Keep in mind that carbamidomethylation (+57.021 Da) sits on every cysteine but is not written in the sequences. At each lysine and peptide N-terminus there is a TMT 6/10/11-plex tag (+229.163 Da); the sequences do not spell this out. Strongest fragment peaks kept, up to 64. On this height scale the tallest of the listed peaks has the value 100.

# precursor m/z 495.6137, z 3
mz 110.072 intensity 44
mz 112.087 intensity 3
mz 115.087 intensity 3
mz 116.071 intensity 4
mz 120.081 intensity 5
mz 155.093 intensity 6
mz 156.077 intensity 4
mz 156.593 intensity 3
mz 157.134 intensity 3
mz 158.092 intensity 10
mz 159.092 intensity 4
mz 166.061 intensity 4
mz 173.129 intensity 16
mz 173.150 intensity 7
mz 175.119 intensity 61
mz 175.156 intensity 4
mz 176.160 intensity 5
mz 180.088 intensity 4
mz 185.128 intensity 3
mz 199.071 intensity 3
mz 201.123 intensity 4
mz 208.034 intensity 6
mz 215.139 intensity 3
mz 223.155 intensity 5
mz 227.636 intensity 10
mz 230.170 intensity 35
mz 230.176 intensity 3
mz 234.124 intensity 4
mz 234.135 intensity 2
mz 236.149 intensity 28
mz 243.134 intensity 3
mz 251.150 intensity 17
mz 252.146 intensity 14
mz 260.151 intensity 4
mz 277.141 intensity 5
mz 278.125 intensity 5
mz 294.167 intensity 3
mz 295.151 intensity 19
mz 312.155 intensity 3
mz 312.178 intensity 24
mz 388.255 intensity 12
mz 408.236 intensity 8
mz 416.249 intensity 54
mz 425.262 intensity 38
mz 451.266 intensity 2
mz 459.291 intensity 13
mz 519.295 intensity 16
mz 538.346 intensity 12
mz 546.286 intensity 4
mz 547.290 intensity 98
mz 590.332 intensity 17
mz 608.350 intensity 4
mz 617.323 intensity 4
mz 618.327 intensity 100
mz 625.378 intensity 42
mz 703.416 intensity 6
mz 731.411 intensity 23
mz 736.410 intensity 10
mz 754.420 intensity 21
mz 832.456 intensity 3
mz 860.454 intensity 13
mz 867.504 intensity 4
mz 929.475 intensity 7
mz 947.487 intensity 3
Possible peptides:
1) WMALESILHR (prob. 0.99)
Modifications: only the fixed ones | Molecular formula: C65[13C]4H110N17[15N]O16S | Calculated mass: 1483.8172 Da | Mass error: +1.4 ppm | Explained intensity: 83% | Backbone bonds with an ion: 9 of 9 | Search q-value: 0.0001 | From protein: Epidermal growth factor receptor (EGFR, P00533) | Protein positions: 880-889 | Precursor neutral mass: 1483.819 Da
Annotated peaks:
b3: 618.327
b2: 547.290
y1: 175.119
b1: 416.249
imm H: 110.072
y5: 625.378
y3: 425.262
tag ion: 230.170
y2: 312.178
b4: 731.411
y6: 754.420
y2-NH3: 295.151
a3: 590.332
int LH: 251.150
int SI-CO: 173.129
a2: 519.295
b5: 860.454
a1: 388.255
y4: 538.346
y6-H2O: 736.410
y1-NH3: 158.092
y3-NH3: 408.236
b6-H2O: 929.475
a4: 703.416
int LH-CO: 223.155
y7: 867.504
int SI: 201.123
imm W: 159.092
y5-NH3: 608.350
y2-H2O: 294.167
b6: 947.487
y2^2+: 156.593
int LE: 243.134
int LE-CO: 215.139
imm R-NH3: 112.087
int AL: 185.128
a5: 832.456
int AL-CO: 157.134
int SILH: 451.266

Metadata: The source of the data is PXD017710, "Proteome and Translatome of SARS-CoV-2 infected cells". The sample material stems from Homo sapiens. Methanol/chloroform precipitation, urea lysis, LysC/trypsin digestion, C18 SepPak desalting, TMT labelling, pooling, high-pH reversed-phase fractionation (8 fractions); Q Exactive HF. Digestion protease: trypsin. Spectra were recorded on Q Exactive HF using HCD fragmentation.